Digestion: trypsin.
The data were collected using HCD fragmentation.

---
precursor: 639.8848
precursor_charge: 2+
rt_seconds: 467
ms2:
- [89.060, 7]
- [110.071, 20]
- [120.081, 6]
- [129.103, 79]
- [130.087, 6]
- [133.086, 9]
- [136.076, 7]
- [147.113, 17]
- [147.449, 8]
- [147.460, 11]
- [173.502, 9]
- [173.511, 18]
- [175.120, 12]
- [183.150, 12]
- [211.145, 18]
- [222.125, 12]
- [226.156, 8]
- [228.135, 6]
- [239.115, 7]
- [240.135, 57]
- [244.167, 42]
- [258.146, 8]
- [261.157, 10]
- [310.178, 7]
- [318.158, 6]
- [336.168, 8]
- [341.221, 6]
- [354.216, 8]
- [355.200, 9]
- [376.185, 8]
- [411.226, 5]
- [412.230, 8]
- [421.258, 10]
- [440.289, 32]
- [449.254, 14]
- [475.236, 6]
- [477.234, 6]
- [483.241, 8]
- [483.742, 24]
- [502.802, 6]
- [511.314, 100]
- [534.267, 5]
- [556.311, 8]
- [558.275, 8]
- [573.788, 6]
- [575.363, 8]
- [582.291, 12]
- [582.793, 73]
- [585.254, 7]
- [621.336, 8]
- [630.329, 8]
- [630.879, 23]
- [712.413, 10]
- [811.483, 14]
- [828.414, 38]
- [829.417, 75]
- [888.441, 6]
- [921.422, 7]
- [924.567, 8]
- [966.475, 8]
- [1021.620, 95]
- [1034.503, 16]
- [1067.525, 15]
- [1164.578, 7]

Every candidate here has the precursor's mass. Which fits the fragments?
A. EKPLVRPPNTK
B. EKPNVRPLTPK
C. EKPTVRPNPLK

A
The b and y ions that match come to 10 for A, 8 for B and 7 for C.

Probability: 0.99
Assignments:
y1-H2O	129.103
y1-NH3	130.087
y1	147.113
b2-H2O	240.135
b2	258.146
b3	355.200
y9-NH3²⁺	502.802
y9²⁺	511.314
y5	556.311
y10²⁺	575.363
parent-H2O²⁺	630.879
y6	712.413
y7	811.483
y8	924.567
y9	1021.620